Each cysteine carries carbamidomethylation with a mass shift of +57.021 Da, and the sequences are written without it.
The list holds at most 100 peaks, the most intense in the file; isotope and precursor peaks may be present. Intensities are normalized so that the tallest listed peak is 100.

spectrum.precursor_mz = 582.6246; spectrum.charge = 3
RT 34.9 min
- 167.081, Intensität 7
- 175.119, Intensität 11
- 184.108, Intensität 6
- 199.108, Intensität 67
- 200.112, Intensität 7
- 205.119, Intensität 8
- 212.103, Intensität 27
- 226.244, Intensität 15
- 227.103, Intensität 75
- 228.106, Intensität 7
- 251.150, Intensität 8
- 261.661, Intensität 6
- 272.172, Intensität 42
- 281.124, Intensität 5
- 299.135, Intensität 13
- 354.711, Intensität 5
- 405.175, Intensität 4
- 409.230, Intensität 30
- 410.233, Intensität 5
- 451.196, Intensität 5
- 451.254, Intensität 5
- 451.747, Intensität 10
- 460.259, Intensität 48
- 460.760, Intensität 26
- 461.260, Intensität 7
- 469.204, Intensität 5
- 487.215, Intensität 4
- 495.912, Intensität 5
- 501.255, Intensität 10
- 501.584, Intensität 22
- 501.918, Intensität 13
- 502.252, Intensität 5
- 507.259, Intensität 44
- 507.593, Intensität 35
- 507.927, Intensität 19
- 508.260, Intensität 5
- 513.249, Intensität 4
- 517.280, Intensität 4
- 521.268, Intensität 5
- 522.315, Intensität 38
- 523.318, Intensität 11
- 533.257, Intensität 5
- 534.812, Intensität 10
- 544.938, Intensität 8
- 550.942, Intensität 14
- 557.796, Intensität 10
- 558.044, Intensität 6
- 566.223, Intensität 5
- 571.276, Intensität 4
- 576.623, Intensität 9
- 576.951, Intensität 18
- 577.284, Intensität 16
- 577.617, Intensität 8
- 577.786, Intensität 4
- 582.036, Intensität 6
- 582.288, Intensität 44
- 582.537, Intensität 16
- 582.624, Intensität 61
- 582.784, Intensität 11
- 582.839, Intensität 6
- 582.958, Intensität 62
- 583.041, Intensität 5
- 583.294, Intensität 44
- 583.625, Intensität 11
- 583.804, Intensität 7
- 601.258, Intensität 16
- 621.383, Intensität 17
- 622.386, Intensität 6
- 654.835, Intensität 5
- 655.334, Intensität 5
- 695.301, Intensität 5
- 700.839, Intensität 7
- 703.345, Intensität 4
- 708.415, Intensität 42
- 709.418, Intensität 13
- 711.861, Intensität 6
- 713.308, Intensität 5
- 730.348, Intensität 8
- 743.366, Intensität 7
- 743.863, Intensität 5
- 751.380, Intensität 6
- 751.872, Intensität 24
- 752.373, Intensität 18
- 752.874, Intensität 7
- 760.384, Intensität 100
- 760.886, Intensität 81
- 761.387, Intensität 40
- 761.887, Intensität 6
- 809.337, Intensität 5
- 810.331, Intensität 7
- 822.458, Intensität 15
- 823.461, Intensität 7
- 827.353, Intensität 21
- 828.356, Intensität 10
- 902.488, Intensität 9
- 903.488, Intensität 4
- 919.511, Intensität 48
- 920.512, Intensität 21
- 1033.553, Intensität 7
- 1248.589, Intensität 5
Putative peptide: PEPNSSTNPNSVIHPR
Conf.: confident, 99%
Modified residues: none; Calculated monoisotopic mass: 1744.8493 Da; Precursor mass error: +1.6 ppm; Explained intensity: 83%; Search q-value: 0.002; Order not fixed by the main ion series: P1-E2, S5-T7
Matched peaks:
m/z 175.12: y1
m/z 184.11: internal-PN-CO
m/z 199.11: a2
m/z 200.11: a2 13C
m/z 205.12: y3++
m/z 212.10: internal-PN
m/z 227.10: b2
m/z 228.11: b2 13C
m/z 251.15: internal-IH
m/z 261.66: y4++
m/z 272.17: y2
m/z 281.12: internal-PNS-H2O
m/z 299.14: internal-PNS
m/z 354.71: y6++
m/z 409.23: y3
m/z 410.23: y3 13C
m/z 451.25: y8-H2O++
m/z 451.75: y8-NH3++
m/z 460.26: y8++
m/z 460.76: y8++ 13C
m/z 461.26: y8++ 13C2
m/z 487.22: internal-PNSST
m/z 507.26: y14+++
m/z 507.59: y14+++ 13C
m/z 507.93: y14+++ 13C2
m/z 508.26: y14+++ 13C3
m/z 517.28: y9++
m/z 522.32: y4
m/z 523.32: y4 13C
m/z 576.62: precursor-H2O+++
m/z 576.95: precursor-NH3+++
m/z 577.28: precursor-NH3+++ 13C
m/z 577.62: precursor-NH3+++ 13C2
m/z 582.62: precursor+++
m/z 582.96: precursor+++ 13C
m/z 583.29: precursor+++ 13C2
m/z 583.63: precursor+++ 13C3
m/z 601.26: internal-PNSSTN
m/z 621.38: y5
m/z 622.39: y5 13C
m/z 654.84: y12++
m/z 655.33: y12++ 13C
m/z 695.30: b7-H2O
m/z 703.35: y13-NH3++
m/z 708.42: y6
m/z 709.42: y6 13C
m/z 711.86: y13++
m/z 713.31: b7
m/z 751.38: y14-H2O++
m/z 751.87: y14-NH3++
m/z 752.37: y14-NH3++ 13C
m/z 752.87: y14-NH3++ 13C2
m/z 760.38: y14++
m/z 760.89: y14++ 13C
m/z 761.39: y14++ 13C2
m/z 761.89: y14++ 13C3
m/z 809.34: b8-H2O
m/z 810.33: b8-NH3
m/z 822.46: y7
m/z 823.46: y7 13C
m/z 827.35: b8
m/z 828.36: b8 13C
m/z 902.49: y8-NH3
m/z 903.49: y8-NH3 13C
m/z 919.51: y8
m/z 920.51: y8 13C
m/z 1033.55: y9

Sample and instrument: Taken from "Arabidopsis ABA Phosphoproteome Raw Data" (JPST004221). Sample source (organism): Arabidopsis thaliana. Sample details: strain: Col-0; genotype: wild type; material: shoot; treatment: abscisic acid (ABA); dose: 50 µM; time: 90 min; extract: phosphopeptide enrichment (HAMMOC). Enzyme: trypsin. Instrument used: Q Exactive. Fragmentation used: HCD.